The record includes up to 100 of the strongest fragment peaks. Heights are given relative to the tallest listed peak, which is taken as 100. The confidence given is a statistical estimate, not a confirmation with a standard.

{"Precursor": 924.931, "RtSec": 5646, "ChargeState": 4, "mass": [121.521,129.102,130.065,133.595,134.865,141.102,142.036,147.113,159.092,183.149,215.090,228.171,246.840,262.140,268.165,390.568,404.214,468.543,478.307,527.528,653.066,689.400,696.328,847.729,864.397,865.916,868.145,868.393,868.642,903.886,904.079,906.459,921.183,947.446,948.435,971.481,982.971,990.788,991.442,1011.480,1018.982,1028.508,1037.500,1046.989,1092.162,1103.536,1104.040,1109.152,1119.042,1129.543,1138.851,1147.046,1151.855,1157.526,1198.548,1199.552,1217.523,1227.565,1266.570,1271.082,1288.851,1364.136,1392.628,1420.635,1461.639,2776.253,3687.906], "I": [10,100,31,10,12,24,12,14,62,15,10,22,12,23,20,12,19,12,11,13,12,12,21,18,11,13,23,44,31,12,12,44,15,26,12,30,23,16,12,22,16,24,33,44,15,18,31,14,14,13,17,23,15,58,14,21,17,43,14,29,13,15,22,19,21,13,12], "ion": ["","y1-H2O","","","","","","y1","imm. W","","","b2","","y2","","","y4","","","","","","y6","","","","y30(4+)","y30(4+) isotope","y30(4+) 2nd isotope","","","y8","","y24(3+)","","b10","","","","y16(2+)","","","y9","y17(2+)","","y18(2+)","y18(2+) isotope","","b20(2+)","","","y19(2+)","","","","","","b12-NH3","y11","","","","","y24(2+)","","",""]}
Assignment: KVPTSNTEGGWSC[+57.0215]SLAEYIRH[+57.0215]NDMPIYEAADK 30%; KVPTSNTEGGWSC[+57.0215]SLAE[+57.0215]YIRHNDMPIYEAADK 5%
Positional isomers that this scan does not fully resolve.
Observed mass: 3695.695 Da

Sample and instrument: The digesting enzyme was trypsin. The peptide ions were fragmented by HCD; the mass spectrometer was Orbitrap Exploris 480.